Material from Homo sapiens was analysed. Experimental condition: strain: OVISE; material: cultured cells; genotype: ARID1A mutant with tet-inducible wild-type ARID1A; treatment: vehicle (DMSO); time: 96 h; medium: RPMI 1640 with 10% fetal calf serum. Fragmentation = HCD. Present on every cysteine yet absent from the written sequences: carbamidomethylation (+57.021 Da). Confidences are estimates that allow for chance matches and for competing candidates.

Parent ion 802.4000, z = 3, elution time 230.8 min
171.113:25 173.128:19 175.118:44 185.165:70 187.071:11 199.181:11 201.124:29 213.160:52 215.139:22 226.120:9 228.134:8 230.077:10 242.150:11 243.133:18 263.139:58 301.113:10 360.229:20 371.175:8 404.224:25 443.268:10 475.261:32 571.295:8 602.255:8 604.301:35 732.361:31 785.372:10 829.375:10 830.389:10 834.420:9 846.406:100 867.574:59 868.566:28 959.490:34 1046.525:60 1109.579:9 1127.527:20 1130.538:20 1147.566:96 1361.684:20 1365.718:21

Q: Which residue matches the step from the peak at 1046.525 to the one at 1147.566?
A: The residue mass of threonine (T) is 101.048, which matches the gap of 101.041.

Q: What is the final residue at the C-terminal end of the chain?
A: R = arginine.

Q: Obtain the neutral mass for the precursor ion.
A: Result 2404.178 Da; calc: (m/z − 1.00728) × 3.

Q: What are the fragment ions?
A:
175.12	y1
404.22	y4
475.26	y5
604.30	y6
732.36	y7
846.41	y8
959.49	y9
1046.53	y10
1147.57	y11
1361.68	y13
171.11	b2
602.26	b6
829.38	y8-NH3
1130.54	y11-NH3
1127.53	b11-H2O
173.13	int. SI-CO
187.07	int. DA
201.12	int. SI
215.14	int. TI
228.13	int. LN
230.08	int. ND
243.13	int. LE
301.11	int. AND

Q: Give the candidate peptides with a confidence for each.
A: VANDAMSILETITSLNQEASAAR
Confidence: 99%

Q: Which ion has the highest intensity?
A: m/z 846.406, ion y8, the last 8 residues (NQEASAAR), charge 1+.

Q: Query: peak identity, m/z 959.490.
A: At m/z 959.490: y9, corresponding to the last 9 residues (LNQEASAAR), charge 1+.